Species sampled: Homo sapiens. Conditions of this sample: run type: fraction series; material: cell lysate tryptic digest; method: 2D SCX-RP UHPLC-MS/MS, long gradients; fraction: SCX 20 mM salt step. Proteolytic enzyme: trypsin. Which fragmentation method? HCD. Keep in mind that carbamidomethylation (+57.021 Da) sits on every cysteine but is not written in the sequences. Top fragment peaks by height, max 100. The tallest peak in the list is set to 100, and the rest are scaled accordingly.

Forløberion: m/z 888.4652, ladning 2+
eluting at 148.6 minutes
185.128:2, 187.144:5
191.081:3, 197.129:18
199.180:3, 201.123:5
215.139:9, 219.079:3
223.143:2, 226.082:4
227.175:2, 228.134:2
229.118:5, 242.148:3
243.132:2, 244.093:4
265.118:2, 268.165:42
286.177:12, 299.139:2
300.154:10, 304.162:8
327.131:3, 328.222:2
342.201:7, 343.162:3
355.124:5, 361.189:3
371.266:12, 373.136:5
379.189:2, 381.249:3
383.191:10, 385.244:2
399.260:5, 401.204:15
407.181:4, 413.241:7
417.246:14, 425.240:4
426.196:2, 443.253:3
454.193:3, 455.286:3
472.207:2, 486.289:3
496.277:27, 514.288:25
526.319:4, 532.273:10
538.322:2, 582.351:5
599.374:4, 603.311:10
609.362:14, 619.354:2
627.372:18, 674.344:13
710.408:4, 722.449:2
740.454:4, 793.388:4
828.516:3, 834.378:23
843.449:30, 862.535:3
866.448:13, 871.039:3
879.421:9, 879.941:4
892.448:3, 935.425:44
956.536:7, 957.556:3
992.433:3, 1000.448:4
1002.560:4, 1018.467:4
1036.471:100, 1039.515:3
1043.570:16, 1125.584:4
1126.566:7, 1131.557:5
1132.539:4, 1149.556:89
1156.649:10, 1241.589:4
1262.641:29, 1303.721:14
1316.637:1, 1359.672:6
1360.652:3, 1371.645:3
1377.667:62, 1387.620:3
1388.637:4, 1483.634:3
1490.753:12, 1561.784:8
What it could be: {"LTAIDILTTCAADIQ[Deamidated]R": 0.99}
Measured neutral mass: 1774.916 Da | Order not fixed by the main ion series: L1-T2, Q15-R16
Assignments:
304.162  y2
417.246  y3
532.273  y4
603.311  y5
674.344  y6
834.378  y7
935.425  y8
1036.471  y9
1149.556  y10
1262.641  y11
1377.667  y12
1490.753  y13
1561.784  y14
215.139  b2
286.177  b3
399.260  b4
514.288  b5
627.372  b6
740.454  b7
1359.672  b13
1018.467  y9-18
1132.539  y10-17
1360.652  y12-17
197.129  b2-18
268.165  b3-18
381.249  b4-18
496.277  b5-18
609.362  b6-18
722.449  b7-18
187.144  a2
371.266  a4
486.289  a5
599.374  a6
185.128  AI internal
199.180  IL-28 internal
201.123  ID-28 internal
227.175  IL internal
229.118  ID internal
243.132  IQ[Deamidated] internal
300.154  AID internal
328.222  ILT internal
342.201  IDI internal
401.204  TAID internal
413.241  AIDI internal
443.253  DILT internal
455.286  IDIL internal